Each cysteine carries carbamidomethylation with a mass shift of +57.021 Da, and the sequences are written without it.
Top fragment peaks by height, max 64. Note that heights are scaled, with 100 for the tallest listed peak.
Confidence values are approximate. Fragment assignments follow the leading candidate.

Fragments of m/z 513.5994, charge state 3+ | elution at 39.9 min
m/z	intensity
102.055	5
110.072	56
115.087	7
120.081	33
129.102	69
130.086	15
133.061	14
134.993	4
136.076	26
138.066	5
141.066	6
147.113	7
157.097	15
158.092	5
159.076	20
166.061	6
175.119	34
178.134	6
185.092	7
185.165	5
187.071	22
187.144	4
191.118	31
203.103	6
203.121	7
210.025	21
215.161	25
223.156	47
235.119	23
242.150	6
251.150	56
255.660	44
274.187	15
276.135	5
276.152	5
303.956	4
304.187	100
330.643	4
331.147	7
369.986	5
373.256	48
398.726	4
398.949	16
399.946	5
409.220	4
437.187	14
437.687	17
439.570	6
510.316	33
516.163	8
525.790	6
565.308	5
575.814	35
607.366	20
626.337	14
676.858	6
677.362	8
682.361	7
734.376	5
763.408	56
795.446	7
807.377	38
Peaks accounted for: y1 +R 175.12, y3 +FS 409.22, y5 +GV 565.31, y7 +PT 763.41, y11++ 575.81, y12++ +T 626.34, y13++ +T 676.86, y14++ +D 734.38, b2 +AD 187.07, y1-NH3 158.09, a2 159.08, Imm-F 120.08, y13++ M+1 677.36
Top hit: ADTTTGTKPTGVFSR
Match confidence: near certain
Mods: none
Calculated mass: 1537.7736 Da
Intensity explained: 22%
Bonds covered: 8 of 14
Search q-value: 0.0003
Observed mass: 1537.776 Da
Order not shown by the fragments: T5-K8, P9-T10, G11-V12, F13-S14

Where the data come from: Sample organism: Mus musculus. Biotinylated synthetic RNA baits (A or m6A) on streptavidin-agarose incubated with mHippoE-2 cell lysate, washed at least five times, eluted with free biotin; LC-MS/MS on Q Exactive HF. Experimental condition: strain: mHippoE-2; material: hippocampal cell line lysate; extract: RNA pulldown, streptavidin-agarose, biotin elution. The protein sample was treated with trypsin for digestion. The instrument was Q Exactive HF.